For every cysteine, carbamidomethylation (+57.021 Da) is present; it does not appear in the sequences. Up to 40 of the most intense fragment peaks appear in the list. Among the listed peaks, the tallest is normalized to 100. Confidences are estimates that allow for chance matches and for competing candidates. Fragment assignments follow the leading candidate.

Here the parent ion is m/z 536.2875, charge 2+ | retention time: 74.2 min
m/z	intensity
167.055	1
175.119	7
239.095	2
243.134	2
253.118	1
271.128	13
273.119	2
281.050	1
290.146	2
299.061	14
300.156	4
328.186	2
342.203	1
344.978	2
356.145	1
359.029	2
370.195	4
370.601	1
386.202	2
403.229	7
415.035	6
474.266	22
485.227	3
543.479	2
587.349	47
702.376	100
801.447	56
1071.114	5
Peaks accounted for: {"175.119": "y1 +R", "290.146": "y2 +D", "403.229": "y3 +L", "474.266": "y4 +A", "587.349": "y5 +L", "702.376": "y6 +D", "801.447": "y7 +V", "271.128": "b2 +(fo)-EI", "370.195": "b3 +V", "485.227": "b4 +D", "273.119": "y2-NH3", "386.202": "y3-NH3", "253.118": "b2-H2O", "243.134": "a2", "342.203": "a3", "300.156": "internal DLA", "328.186": "internal IVD"}
Peptide candidates:
- (fo)-EIVDLALDR 0.85
- none of these 0.15
Mods: formylation on the N-terminus
Error: -0.3 ppm
Order not shown by the fragments: E1-I2

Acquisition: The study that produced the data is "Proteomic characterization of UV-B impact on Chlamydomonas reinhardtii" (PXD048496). Sample species: Chlamydomonas reinhardtii. Sample details: material: cells, membrane-enriched pellet; treatment: UV-B; time: 16 h; medium: High Salt Medium. Proteolysis was carried out with trypsin. The instrument was Q Exactive HF.